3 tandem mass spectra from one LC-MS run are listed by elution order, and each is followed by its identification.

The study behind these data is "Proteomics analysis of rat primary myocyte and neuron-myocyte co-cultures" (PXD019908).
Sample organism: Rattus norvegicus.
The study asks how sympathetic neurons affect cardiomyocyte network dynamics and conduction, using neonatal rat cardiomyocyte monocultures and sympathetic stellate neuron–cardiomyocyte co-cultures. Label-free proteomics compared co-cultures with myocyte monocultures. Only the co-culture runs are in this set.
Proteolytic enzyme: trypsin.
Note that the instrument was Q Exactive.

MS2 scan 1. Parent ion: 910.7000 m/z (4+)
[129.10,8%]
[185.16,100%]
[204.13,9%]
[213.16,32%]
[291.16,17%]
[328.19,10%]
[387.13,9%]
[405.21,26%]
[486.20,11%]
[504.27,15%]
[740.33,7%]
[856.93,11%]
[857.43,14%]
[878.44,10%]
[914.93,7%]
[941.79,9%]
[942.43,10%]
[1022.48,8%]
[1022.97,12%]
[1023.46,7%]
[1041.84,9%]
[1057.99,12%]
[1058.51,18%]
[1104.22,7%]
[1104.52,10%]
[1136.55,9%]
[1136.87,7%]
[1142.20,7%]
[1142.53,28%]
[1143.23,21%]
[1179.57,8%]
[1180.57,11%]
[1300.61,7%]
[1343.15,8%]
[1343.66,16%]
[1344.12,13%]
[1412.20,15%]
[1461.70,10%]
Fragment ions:
y2: 204.13
y3: 291.16
y4: 405.21
y5: 504.27
y8: 878.44
y15^2: 856.93
y18^2: 1022.48
y19^2: 1057.99
y24^2: 1343.15
y31^3: 1142.20
b2: 213.16
b3: 328.19
y1-H2O: 129.10
b19-NH3^2: 1022.97
a2: 185.16
y15^2 13C: 857.43
y31^3 13C: 1142.53
y24^2 13C: 1343.66
Possible identities:
  VLDGMTVVHSIELQATDDHDRPLTDC(+57.02)TIVNSGK selected as M+3 | good
PTMs: carbamidomethylation on C26; Theoretical neutral mass: 3635.7560 Da; Explained intensity: 63%; Protein match: Peptidyl-prolyl cis-trans isomerase (Ppic, Q6AYQ9); Protein's organism: Rattus norvegicus; Precursor neutral mass: 3638.771 Da (M+3 peak)

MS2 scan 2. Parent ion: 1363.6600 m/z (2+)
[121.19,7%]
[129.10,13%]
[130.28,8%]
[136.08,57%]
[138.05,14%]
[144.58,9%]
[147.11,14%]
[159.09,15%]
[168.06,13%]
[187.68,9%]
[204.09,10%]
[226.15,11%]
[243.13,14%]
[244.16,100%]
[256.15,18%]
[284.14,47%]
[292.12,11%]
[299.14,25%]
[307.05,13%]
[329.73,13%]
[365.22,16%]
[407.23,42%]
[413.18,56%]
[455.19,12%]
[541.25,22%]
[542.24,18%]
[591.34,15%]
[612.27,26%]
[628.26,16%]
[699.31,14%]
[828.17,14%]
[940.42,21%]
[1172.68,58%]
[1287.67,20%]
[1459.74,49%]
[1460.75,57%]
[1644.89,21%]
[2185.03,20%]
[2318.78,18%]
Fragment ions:
y1: 147.11
y2: 244.16
y3: 407.23
y5: 591.34
y11: 1287.67
y13: 1459.74
b3: 455.19
y1-H2O: 129.10
a2: 299.14
int PWE: 413.18
int PWEQA: 612.27
imm(Y): 136.08
imm(W): 159.09
y13 13C: 1460.75
Possible identities:
  YYQSPWEQAIGDDPELLEALYPK selected as M+1 | good
PTMs: none; Theoretical neutral mass: 2724.2959 Da; Explained intensity: 53%; Precursor neutral mass: 2725.305 Da (M+1 peak)

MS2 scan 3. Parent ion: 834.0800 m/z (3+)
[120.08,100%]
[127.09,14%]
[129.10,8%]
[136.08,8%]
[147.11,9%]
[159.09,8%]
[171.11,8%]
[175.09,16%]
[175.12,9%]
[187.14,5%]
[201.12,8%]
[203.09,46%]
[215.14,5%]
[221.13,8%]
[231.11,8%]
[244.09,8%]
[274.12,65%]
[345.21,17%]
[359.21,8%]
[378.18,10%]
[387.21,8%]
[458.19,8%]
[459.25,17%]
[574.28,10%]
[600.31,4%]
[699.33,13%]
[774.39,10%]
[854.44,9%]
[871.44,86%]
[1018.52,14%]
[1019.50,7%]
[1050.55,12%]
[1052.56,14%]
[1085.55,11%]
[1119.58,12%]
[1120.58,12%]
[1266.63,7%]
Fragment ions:
y1: 147.11
y3: 345.21
y4: 459.25
y5: 574.28
y7: 774.39
y8: 871.44
y9: 1018.52
y10: 1119.58
y11: 1266.63
b2: 203.09
b3: 274.12
b4: 387.21
b12: 1085.55
y1-H2O: 129.10
y4-H2O^2: 221.13
y8-NH3: 854.44
a2: 175.09
int GL: 171.11
int SI: 201.12
int GEG: 244.09
int PSSGE: 458.19
imm(F): 120.08
y10 13C: 1120.58
Possible identities:
  AMALPSSGEGLAFFTFPSIDNPTK selected as M+2 | firm
PTMs: none; Theoretical neutral mass: 2497.2199 Da; Explained intensity: 80%; Protein match: Heme oxygenase 1 (Hmox1, P06762); Protein's organism: Rattus norvegicus; Precursor neutral mass: 2499.218 Da (M+2 peak)